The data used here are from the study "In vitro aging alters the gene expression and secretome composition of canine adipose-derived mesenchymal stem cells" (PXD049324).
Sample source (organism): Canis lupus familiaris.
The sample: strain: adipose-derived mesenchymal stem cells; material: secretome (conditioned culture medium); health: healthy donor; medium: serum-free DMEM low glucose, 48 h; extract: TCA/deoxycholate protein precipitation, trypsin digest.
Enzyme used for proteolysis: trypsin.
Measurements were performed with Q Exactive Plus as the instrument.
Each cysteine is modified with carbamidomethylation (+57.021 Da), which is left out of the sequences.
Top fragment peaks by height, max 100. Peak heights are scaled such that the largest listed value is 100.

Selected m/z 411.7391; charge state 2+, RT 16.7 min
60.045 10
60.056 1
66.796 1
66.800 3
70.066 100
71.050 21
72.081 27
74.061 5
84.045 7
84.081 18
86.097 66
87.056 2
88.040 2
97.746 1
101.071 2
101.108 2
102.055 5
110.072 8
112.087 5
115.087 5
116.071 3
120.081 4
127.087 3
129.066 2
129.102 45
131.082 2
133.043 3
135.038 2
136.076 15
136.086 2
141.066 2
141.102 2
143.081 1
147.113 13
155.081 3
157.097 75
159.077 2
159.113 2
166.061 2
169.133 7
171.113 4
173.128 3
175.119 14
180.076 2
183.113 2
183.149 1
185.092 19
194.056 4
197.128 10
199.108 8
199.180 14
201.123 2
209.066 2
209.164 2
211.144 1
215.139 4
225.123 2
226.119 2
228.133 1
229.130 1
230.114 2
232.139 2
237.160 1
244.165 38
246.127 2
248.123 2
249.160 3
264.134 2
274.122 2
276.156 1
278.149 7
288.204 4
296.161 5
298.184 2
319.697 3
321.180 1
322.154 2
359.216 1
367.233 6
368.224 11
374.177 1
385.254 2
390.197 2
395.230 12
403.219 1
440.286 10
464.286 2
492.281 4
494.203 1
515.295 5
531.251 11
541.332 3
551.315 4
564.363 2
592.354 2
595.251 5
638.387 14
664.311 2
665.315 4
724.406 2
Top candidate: SPPTPVPK
Match confidence: 99%
Other candidates: none found
Modified residues: none | Molecular formula: C38H63N9O11 | Precursor mass error: -1.3 ppm | Bonds covered: 6 of 7 | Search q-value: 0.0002 | Species: Canis lupus | Stretches of unproven order: P5-V6
Annotation:
mz,ion
60.045,a1
70.066,Imm-P
72.081,Imm-V
74.061,Imm-T
84.081,Imm-K-17
101.108,Imm-K
129.102,y1-18
147.113,y1
157.097,a2
169.133,PV-28 internal
171.113,PT-28 internal
185.092,b2
197.128,PV internal
199.108,PT internal
244.165,y2
264.134,b3-18
278.149,PPT-18 internal
296.161,PPT internal
319.697,y6^2
359.216,y7-18^2
368.224,y7^2
395.230,PTPV internal
440.286,y4
492.281,PPTPV internal
541.332,y5
638.387,y6